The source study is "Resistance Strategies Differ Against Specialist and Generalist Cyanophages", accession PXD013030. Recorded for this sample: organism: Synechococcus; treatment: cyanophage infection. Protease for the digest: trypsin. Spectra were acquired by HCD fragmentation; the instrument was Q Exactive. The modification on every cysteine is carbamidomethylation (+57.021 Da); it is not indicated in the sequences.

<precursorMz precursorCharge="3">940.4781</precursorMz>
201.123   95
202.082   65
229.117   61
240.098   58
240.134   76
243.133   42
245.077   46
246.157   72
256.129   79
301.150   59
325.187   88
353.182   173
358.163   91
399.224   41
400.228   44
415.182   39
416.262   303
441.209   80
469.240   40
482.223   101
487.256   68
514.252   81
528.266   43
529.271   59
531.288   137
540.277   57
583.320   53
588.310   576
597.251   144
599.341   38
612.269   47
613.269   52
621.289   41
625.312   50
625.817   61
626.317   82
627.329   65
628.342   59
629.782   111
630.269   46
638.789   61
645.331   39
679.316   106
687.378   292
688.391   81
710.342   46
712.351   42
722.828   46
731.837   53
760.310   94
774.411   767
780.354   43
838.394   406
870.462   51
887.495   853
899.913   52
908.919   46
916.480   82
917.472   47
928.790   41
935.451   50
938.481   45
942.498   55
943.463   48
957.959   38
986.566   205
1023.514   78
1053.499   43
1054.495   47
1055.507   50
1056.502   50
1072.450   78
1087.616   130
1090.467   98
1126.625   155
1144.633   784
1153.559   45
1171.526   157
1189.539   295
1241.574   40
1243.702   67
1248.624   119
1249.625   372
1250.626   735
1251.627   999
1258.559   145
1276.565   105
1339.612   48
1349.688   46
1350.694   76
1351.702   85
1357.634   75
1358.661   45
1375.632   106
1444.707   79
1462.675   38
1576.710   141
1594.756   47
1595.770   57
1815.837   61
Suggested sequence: [-17.0265]-QQIEDYDKSVSVSNVGSVLTVGDGIAR - 85%; or [-17.0265]-QQIEDYDKSVSVSNVGSLVTVGDGIAR - 15%
Modified residues: cyclisation to pyroglutamate on the N-terminus
Intensity explained: 45%
Order not shown by the fragments: Q1-Q2, D7-S9, S17-T20, G24-I25, A26-R27
Peaks accounted for (top candidate):
- 201.123: internal TV
- 202.082: internal SN
- 240.098: b2+
- 243.133: internal IE
- 245.077: internal ED
- 246.157: y2+
- 301.150: internal VSN
- 325.187: a3+
- 353.182: b3+
- 358.163: internal IED
- 416.262: y4+
- 482.223: b4+
- 531.288: y5+
- 588.310: y6+
- 597.251: b5+
- 629.782: b11-H2O++
- 630.269: b11-NH3++
- 638.789: b11++
- 679.316: b12-H2O++
- 687.378: y7+
- 722.828: b13-H2O++
- 731.837: b13++
- 760.310: b6+
- 780.354: b14-NH3++
- 838.394: b15++
- 1072.450: b9-H2O+
- 1087.616: y11+
- 1090.467: b9+
- 1126.625: y12-H2O+
- 1144.633: y12+
- 1171.526: b10-H2O+
- 1189.539: b10+
- 1243.702: y13+
- 1258.559: b11-H2O+
- 1276.565: b11+
- 1357.634: b12-H2O+
- 1375.632: b12+
- 1462.675: b13+
- 1576.710: b14+